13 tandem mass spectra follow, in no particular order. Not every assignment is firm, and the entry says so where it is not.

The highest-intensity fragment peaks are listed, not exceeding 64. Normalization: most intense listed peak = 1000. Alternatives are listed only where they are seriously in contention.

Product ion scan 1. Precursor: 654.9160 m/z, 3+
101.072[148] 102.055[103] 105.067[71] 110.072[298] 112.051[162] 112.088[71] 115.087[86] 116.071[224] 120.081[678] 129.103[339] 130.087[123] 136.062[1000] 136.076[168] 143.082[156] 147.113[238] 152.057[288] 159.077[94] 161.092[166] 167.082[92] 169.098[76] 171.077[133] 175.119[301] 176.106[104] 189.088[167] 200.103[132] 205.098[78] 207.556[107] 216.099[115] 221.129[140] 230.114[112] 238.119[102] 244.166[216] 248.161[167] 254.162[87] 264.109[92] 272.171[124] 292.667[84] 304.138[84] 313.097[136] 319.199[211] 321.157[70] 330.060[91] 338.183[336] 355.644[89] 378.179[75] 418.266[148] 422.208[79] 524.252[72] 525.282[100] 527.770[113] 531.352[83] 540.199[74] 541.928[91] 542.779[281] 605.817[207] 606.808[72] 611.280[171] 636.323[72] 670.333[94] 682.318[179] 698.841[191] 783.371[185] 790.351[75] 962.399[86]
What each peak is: 338.183 y2, 175.119 y1, 110.072 imm H, 783.371 y7, 682.318 y6, 611.280 y5, 136.076 imm Y, 313.097 b6-H3PO4²⁺, 102.055 imm E, 264.109 b3-H3PO4, 524.252 y4, 112.088 imm R-NH3, 321.157 y2-NH3
Call: HGS(+79.97)HGS(+79.97)LTNETASGEYR 0.75 or HGS(+79.97)HGSLT(+79.97)NETASGEYR 0.15 or HGSHGS(+79.97)LT(+79.97)NETASGEYR 0.10

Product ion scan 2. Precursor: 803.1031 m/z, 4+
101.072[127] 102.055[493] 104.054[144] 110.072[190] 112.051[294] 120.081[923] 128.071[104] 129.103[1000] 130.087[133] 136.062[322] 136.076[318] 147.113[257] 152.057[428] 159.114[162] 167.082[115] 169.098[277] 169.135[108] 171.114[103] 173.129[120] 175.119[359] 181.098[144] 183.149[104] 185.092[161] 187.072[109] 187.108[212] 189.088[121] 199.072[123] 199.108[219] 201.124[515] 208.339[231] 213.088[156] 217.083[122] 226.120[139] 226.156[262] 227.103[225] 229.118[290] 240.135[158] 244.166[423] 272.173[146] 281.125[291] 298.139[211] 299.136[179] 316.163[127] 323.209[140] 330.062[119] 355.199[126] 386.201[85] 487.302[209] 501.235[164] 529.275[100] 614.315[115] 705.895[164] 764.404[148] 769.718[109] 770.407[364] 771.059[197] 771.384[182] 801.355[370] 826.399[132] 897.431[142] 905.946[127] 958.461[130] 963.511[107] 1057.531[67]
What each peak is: 129.103 y1-H2O, 120.081 imm F, 102.055 imm E, 244.166 y2, 801.355 y15-H3PO4²⁺, 169.098 b2-H2O, 226.156 y2-H2O, 147.113 y1, 187.108 b2, 298.139 b3-H2O, 159.114 a2, 104.054 imm M, 323.209 int PPK, 130.087 y1-NH3, 101.072 imm Q, 355.199 y3-H2O, 963.511 b9
Call: VSEPPKPVETGEMEPQS(+79.97)DDDAGGFEKEPK 0.60

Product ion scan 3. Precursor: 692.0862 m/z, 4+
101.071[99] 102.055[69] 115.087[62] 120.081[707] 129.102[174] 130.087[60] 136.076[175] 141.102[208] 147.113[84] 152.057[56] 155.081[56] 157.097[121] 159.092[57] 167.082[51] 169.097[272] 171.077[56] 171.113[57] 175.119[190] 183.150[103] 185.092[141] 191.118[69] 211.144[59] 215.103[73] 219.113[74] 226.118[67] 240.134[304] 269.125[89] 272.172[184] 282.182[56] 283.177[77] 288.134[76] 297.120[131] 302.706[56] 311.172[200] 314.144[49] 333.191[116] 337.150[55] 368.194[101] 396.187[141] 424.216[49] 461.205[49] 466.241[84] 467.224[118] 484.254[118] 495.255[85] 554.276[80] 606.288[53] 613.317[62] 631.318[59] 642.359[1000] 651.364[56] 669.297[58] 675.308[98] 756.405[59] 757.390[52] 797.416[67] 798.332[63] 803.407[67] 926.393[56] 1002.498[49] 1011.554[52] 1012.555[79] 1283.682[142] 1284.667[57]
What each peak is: 120.081 imm F, 240.134 int PAA, 311.172 int PAAA, 129.102 y1-H2O, 1283.682 y12-H3PO4, 396.187 b5-NH3, 297.120 b4-NH3, 484.254 b6, 467.224 b6-NH3, 333.191 y2, 101.071 a1, 675.308 y6-H3PO4, 495.255 int PSPAAA, 147.113 y1, 466.241 b6-H2O, 102.055 imm E, 803.407 y7-H3PO4, 797.416 y16-H3PO4²⁺, 613.317 b7-H2O, 130.087 y1-NH3, 631.318 b7, 159.092 imm W, 282.182 int API, 606.288 y5, 314.144 b4, 424.216 int PSPAA, 1002.498 y9-H3PO4
Call: QGGAVAFASTPSPAAAPIAAQKS(+79.97)GSEWK 0.85 or QGGAVAFASTPSPAAAPIAAQKSGS(+79.97)EWK 0.05
Theoretical neutral mass: 2764.3222 Da
Mass error: -2.3 ppm
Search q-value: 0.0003

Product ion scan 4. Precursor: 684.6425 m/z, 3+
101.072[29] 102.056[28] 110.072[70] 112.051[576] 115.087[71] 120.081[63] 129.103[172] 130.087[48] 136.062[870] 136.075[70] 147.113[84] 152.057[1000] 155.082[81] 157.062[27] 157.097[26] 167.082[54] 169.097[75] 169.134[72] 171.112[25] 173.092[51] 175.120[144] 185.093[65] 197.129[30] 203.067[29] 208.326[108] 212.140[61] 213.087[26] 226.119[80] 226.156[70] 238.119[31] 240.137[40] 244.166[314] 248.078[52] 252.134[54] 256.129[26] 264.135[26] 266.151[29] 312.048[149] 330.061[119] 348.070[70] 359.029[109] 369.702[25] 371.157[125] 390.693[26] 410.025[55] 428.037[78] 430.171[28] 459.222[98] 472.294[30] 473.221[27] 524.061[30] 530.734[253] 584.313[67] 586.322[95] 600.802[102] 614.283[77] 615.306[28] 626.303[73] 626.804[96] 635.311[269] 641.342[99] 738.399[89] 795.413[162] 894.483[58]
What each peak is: 530.734 b9-H3PO4²⁺, 795.413 y8, 175.120 y1, 641.342 y6, 738.399 y7, 614.283 b5-H3PO4, 136.075 imm Y, 110.072 imm H, 584.313 y5, 894.483 y9, 101.072 imm Q, 473.221 b8-H3PO4²⁺, 369.702 y7²⁺
Call: (-17.03)-QNS(+79.97)YRPPHDVGPGPSPQR 0.85 or (-17.03)-QNSY(+79.97)RPPHDVGPGPSPQR 0.05
Theoretical neutral mass: 2050.9011 Da
Mass error: +2.2 ppm

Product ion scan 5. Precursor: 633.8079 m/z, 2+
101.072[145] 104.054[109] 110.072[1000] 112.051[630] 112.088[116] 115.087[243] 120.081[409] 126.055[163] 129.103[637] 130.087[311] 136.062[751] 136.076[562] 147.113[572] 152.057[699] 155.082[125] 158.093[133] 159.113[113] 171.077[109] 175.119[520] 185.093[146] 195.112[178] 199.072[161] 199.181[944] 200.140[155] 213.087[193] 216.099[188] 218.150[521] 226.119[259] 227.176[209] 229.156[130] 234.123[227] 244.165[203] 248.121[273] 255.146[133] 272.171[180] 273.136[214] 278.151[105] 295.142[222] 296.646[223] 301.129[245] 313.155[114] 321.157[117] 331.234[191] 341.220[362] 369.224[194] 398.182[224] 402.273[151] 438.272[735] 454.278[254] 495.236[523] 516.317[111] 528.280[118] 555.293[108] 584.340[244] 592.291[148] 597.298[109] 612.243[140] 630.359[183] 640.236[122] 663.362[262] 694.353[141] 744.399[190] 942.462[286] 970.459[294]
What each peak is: 199.181 a2, 129.103 y1-H2O, 147.113 y1, 218.150 y2, 130.087 y1-NH3, 942.462 y9-H3PO4, 227.176 b2, 331.234 y3, 744.399 y7, 630.359 y6, 200.140 y2-H2O, 402.273 y4, 528.280 y10-H3PO4²⁺, 516.317 y5
Call: LLS(+79.97)ENNNALAK 0.99
Theoretical neutral mass: 1265.6017 Da
Mass error: -0.3 ppm
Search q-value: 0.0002

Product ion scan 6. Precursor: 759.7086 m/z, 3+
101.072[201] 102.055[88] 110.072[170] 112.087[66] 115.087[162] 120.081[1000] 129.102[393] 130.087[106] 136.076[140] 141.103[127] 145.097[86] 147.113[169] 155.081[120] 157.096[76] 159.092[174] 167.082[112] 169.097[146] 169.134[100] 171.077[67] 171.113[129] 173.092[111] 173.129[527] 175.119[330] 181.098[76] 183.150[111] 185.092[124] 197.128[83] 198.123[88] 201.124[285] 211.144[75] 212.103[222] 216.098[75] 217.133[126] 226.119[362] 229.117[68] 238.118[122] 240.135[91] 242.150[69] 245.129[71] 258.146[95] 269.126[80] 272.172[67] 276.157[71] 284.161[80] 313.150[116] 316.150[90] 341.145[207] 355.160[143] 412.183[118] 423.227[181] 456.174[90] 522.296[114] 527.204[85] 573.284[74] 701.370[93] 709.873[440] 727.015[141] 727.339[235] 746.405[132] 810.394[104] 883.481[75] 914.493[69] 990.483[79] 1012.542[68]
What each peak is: 120.081 imm F, 173.129 a2, 129.102 y1-H2O, 201.124 b2, 727.339 b7, 341.145 int DPQ, 101.072 imm Q, 423.227 y3, 147.113 y1, 412.183 int PQDA, 313.150 int PNT, 522.296 y4, 130.087 y1-NH3, 258.146 y2-H2O, 456.174 int DPQD, 316.150 b3, 102.055 imm E, 276.157 y2, 1012.542 y8
Call: TVDPQDAPNTPQEFTIVFEK isolated at M+1 0.90
Theoretical neutral mass: 2275.1008 Da

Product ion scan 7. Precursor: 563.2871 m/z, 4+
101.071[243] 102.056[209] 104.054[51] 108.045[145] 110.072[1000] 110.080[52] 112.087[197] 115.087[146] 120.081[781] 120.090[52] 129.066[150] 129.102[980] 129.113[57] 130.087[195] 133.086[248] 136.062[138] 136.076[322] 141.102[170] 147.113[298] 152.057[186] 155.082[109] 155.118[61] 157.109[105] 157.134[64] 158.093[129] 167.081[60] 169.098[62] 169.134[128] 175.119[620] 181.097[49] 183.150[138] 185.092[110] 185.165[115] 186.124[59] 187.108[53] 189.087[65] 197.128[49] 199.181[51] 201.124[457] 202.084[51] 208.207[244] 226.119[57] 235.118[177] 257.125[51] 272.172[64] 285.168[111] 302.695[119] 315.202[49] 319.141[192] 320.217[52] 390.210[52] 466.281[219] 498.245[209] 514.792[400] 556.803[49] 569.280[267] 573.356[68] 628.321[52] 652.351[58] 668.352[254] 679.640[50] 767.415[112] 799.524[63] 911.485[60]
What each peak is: 110.072 imm H, 175.119 y1, 569.280 y5, 668.352 y6, 102.056 imm E, 498.245 y4, 112.087 imm R-NH3, 158.093 y1-NH3, 767.415 y7, 157.109 y1-H2O, 129.113 a1
Call: RKSSIIS(+79.97)NLTSESVVAGHER 0.30 or RKSSIISNLTS(+79.97)ESVVAGHER 0.15 or RKSS(+79.97)IISNLTSESVVAGHER 0.15 or RKS(+79.97)SIISNLTSESVVAGHER 0.10

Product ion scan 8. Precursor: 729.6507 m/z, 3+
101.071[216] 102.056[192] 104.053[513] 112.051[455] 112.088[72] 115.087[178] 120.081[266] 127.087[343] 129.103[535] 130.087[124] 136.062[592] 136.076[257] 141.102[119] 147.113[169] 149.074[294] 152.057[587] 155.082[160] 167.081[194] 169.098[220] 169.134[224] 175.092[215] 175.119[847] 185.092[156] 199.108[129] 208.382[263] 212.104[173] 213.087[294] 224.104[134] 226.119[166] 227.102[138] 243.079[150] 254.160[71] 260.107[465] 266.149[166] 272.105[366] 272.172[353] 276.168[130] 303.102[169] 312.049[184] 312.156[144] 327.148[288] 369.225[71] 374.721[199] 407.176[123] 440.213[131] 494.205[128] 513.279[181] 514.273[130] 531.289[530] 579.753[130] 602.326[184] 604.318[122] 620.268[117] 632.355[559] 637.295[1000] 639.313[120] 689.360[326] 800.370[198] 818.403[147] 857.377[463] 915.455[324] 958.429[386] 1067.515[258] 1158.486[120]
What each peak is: 175.119 y1, 531.289 y5, 104.053 imm M, 260.107 b2, 689.360 y7, 915.455 y9, 120.081 imm F, 101.071 imm Q, 102.056 imm E, 602.326 y6, 513.279 y5-H2O, 266.149 y5²⁺, 243.079 b2-NH3, 818.403 y8, 312.156 int PDV, 440.213 int PDVQ, 407.176 b3, 112.088 imm R-NH3
Call: MQFASPDVQTS(+79.97)PESAPATSR 0.60 or MQFASPDVQT(+79.97)SPESAPATSR 0.15 or MQFAS(+79.97)PDVQTSPESAPATSR 0.15

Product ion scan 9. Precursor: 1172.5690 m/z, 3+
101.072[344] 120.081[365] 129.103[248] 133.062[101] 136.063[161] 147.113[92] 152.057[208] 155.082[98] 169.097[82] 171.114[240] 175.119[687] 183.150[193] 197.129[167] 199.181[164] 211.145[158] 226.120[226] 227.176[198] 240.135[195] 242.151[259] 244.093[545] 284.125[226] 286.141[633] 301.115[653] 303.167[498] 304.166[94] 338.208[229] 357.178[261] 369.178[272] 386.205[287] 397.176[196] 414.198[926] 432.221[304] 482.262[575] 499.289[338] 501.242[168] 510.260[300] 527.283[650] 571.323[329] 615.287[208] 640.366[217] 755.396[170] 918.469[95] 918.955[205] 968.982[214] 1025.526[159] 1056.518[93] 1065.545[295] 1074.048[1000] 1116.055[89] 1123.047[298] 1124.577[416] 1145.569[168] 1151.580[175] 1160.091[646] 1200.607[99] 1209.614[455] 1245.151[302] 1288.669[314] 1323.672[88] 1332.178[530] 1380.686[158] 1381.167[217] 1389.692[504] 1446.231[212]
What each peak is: 1074.048 y21-H3PO4²⁺, 414.198 b4, 175.119 y1, 301.115 int GDQ, 527.283 b5, 1160.091 y23-H3PO4²⁺, 286.141 b3, 244.093 int DQ, 1332.178 y27-H3PO4²⁺, 1389.692 y28-H3PO4²⁺, 1209.614 y24-H3PO4²⁺, 1124.577 y22-H3PO4²⁺, 120.081 imm F, 101.072 imm Q, 499.289 a5, 1288.669 y26-H3PO4²⁺, 432.221 y3, 1245.151 y25-H3PO4²⁺, 510.260 b5-NH3, 1123.047 y21²⁺, 386.205 a4, 357.178 int DQL, 242.151 int QL, 171.114 b2, 1381.167 y27²⁺, 640.366 b6, 968.982 y19-H3PO4²⁺, 1446.231 y29-H3PO4²⁺, 615.287 y5-H3PO4, 227.176 int LL, 397.176 b4-NH3, 183.150 int PL-CO, 755.396 b7, 501.242 y4-H3PO4, 199.181 int LL-CO, 1025.526 y20-H3PO4²⁺, 211.145 int PL, 918.469 y18-H3PO4²⁺, 304.166 y2
Call: LGDQLLDSSAVATPLTGAGGSSTFSLVTRNS(+79.97)QER 0.80

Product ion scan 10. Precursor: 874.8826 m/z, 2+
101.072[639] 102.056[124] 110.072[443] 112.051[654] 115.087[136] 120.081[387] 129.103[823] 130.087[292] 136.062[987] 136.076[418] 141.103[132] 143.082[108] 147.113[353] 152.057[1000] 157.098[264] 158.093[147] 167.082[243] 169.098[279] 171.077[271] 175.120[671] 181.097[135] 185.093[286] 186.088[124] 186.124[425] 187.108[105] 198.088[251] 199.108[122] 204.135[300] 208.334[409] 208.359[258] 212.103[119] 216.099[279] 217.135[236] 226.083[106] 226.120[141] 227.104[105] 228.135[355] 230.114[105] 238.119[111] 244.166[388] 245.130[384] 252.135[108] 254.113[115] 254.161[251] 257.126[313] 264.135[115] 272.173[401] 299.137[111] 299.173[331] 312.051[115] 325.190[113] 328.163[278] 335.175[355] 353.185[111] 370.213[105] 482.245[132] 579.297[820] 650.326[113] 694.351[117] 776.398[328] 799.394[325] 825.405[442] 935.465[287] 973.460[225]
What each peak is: 129.103 y1-H2O, 579.297 y5, 101.072 imm Q, 186.124 y2-H2O, 120.081 imm F, 335.175 y3, 147.113 y1, 204.135 y2, 130.087 y1-NH3, 935.465 y9, 171.077 b2-H2O, 482.245 y4, 650.326 y6, 299.137 b3-H2O, 187.108 y2-NH3
Call: TSQSTAAS(+79.97)PTSAPFMGK 0.25 or TSQS(+79.97)TAASPTSAPFMGK 0.25 or TS(+79.97)QSTAASPTSAPFMGK 0.20 or TSQST(+79.97)AASPTSAPFMGK 0.10

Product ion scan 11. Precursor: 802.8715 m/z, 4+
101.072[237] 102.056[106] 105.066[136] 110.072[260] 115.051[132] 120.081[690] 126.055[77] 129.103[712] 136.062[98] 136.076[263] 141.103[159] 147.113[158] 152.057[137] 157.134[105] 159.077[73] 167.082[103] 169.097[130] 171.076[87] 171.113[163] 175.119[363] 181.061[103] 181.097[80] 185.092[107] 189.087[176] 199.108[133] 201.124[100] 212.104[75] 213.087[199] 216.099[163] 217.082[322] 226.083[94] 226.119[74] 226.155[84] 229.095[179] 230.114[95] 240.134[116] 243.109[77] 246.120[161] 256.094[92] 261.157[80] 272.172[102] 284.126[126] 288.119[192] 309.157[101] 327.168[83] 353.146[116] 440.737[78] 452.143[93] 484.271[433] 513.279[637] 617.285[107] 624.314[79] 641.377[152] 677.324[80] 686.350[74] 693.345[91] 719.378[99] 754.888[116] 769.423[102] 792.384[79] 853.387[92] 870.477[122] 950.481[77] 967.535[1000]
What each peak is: 967.535 y9, 513.279 y5, 484.271 y9²⁺, 175.119 y1, 136.076 imm Y, 101.072 imm Q, 229.095 b3, 641.377 y6, 115.051 b2, 284.126 int PDA, 870.477 y8, 102.056 imm E, 769.423 y7, 272.172 y2, 309.157 int PTQ-H2O, 327.168 int PTQ
Call: GGNQES(+79.97)TYSNRPKTGDPDASVPTQKPSGPR 0.25 or GGNQESTYS(+79.97)NRPKTGDPDASVPTQKPSGPR 0.15 or GGNQESTYSNRPKTGDPDAS(+79.97)VPTQKPSGPR 0.15 or GGNQEST(+79.97)YSNRPKTGDPDASVPTQKPSGPR 0.10

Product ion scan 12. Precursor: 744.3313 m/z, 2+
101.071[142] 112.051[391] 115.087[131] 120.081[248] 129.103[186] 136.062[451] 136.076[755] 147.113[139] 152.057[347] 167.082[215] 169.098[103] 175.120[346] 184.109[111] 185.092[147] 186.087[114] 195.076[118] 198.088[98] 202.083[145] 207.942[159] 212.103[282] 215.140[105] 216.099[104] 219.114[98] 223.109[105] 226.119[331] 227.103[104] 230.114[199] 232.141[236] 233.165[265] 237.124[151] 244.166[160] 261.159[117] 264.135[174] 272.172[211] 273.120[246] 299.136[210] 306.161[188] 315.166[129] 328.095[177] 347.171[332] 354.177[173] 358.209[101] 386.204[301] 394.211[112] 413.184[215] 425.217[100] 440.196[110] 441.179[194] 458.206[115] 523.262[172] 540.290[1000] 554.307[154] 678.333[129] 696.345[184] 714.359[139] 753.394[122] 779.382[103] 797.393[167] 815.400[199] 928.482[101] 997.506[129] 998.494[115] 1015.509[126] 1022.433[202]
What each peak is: 540.290 y5, 136.076 imm Y, 175.120 y1, 212.103 b3-H2O, 232.141 y2, 230.114 b3, 815.400 y8, 696.345 y7-H2O, 523.262 y5-NH3, 797.393 y8-H2O, 101.071 a2, 714.359 y7, 997.506 y10-H3PO4, 928.482 y9
Call: AGTYS(+79.97)LTSSPPNGR 0.60 or AGTY(+79.97)SLTSSPPNGR 0.25 or AGT(+79.97)YSLTSSPPNGR 0.10

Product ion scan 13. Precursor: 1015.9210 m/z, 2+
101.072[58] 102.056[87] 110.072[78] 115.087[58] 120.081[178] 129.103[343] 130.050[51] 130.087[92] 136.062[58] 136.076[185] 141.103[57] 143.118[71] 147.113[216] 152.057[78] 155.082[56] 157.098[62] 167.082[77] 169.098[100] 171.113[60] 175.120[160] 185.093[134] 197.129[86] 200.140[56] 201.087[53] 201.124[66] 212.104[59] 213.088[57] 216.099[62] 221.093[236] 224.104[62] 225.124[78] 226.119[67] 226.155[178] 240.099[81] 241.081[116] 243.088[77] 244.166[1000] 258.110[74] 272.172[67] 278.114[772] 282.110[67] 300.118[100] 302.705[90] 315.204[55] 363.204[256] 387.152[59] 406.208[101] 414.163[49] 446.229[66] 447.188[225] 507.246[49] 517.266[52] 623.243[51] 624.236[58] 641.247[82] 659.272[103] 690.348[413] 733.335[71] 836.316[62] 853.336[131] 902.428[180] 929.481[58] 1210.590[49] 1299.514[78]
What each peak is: 244.166 y2, 278.114 b3, 690.348 y6, 129.103 y1-H2O, 221.093 b2, 447.188 int DPFS, 147.113 y1, 136.076 imm Y, 902.428 y8, 120.081 imm F, 226.155 y2-H2O, 185.093 int PS, 659.272 int PDPFSD, 300.118 int PSD, 130.087 y1-NH3, 167.082 int PS-H2O, 143.118 int GL-CO, 282.110 int PSD-H2O, 446.229 y4, 157.098 int PS-CO, 171.113 int GL, 213.088 int PD, 414.163 int PSDN
Call: YGGLPSDNGST(+79.97)PDPFSDPK 0.50 or YGGLPSDNGS(+79.97)TPDPFSDPK 0.25 or YGGLPS(+79.97)DNGSTPDPFSDPK 0.15

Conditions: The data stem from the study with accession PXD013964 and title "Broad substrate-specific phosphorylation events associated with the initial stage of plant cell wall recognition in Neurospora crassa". In terms of species, the sample is from Neurospora crassa. The digest was prepared with trypsin. Mass spectrometer used: Q Exactive.